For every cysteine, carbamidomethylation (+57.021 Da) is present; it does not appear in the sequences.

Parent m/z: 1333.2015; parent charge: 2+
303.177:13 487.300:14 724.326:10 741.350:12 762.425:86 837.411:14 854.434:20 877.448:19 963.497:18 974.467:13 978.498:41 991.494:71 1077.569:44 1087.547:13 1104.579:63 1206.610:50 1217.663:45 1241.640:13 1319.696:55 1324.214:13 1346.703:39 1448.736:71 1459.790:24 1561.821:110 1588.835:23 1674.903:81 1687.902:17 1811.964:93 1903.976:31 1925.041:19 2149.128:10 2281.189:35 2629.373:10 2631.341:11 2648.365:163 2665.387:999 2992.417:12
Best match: LAAENQNLHLLELEVTDFQAIQR (secure, 99%)
Mods: none
Elemental formula: C117H189N33O38
Calculated mass: 2664.3871 Da
Error: +0.5 ppm
Precursor neutral mass: 2664.388 Da
Order not fixed by the main ion series: L1-E4, N5-N7, F18-Q19, A20-I21, Q22-R23
Annotated peaks:
y2: 303.177
y4: 487.300
b7-NH3: 724.326
b7: 741.350
y6: 762.425
b8-NH3: 837.411
b8: 854.434
y7: 877.448
a9: 963.497
b9-NH3: 974.467
y8: 978.498
b9: 991.494
y9: 1077.569
b10-NH3: 1087.547
b10: 1104.579
y10: 1206.610
b11: 1217.663
y11: 1319.696
b12: 1346.703
y12: 1448.736
b13: 1459.790
y13: 1561.821
b14: 1588.835
y14: 1674.903
b15: 1687.902
y15: 1811.964
b17: 1903.976
y16: 1925.041
y18-H2O: 2149.128
y19: 2281.189
prec: 2665.387

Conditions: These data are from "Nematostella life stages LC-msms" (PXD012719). This sample is of Nematostella vectensis origin. Protein cleavage by trypsin. What were the spectra measured on? Q Exactive. Fragments with a clear isotope pattern were recalculated as singly charged ions.